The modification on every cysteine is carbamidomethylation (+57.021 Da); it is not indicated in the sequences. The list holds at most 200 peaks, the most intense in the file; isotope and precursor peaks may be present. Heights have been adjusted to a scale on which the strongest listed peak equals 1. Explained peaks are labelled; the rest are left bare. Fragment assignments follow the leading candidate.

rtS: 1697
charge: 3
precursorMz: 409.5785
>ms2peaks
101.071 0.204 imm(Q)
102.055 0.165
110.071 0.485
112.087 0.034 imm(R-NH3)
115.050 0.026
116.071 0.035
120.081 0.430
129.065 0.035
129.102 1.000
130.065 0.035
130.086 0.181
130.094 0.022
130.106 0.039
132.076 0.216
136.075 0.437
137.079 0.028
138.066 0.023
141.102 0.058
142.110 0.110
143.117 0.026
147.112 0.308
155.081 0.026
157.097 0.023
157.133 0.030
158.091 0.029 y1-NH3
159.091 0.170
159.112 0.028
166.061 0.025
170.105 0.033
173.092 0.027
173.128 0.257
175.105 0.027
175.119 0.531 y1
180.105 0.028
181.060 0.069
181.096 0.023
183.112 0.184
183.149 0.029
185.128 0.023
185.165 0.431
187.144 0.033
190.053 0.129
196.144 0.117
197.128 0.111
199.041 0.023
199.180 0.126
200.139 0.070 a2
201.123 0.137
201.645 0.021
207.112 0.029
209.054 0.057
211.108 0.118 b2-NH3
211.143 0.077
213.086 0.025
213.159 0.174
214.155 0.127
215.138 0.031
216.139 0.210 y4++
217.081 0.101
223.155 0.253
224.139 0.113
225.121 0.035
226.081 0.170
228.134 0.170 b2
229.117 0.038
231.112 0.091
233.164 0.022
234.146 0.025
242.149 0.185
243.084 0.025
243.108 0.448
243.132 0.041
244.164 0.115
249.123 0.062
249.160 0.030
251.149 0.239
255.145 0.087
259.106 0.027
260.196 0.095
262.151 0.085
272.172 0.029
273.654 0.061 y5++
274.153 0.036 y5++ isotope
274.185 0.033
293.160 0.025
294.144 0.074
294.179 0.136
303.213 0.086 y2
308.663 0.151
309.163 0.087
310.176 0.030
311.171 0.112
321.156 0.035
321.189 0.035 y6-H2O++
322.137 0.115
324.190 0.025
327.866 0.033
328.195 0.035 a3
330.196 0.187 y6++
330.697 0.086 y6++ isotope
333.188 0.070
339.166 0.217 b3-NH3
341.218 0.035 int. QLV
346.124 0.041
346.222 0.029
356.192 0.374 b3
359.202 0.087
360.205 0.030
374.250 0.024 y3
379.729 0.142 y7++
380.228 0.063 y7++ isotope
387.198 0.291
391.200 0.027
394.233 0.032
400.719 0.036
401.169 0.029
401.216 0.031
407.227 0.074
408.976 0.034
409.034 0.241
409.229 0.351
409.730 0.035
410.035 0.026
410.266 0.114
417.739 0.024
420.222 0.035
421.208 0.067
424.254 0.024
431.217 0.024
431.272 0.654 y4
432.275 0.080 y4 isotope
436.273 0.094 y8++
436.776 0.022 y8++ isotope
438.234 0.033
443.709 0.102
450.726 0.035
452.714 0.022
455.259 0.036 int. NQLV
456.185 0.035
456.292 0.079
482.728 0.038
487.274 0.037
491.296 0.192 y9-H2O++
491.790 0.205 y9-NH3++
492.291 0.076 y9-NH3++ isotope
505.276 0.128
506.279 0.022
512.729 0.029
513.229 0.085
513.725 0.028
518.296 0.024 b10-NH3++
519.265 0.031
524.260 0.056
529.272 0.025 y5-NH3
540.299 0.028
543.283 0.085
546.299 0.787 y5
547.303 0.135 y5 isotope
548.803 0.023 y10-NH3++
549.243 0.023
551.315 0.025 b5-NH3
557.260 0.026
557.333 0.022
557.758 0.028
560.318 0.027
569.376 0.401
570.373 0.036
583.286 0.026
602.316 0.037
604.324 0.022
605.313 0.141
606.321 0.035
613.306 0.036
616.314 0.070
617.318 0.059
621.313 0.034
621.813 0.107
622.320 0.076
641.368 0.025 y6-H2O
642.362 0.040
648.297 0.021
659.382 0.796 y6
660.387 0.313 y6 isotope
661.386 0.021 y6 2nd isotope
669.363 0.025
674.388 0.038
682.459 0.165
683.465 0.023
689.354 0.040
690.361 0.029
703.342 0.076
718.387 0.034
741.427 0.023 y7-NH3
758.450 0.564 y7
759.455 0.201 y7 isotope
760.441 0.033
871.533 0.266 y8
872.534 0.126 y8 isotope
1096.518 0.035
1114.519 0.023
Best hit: INQLVIDGAKR (prob. 99%)
Mods: none | Elemental formula: C53H95N17O16 | Calculated mass: 1225.7143 Da | Precursor error: -0.5 ppm | Explained intensity: 35% | Source protein: Dynein axonemal heavy chain 12 (DNAH12, Q6ZR08) | Residues: 53-63 | Taxon: Homo sapiens | Observed mass: 1225.714 Da | Order not fixed by the main ion series: I1-N2

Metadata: The sample was prepared from Homo sapiens. Digestion enzyme: trypsin. These are HCD spectra.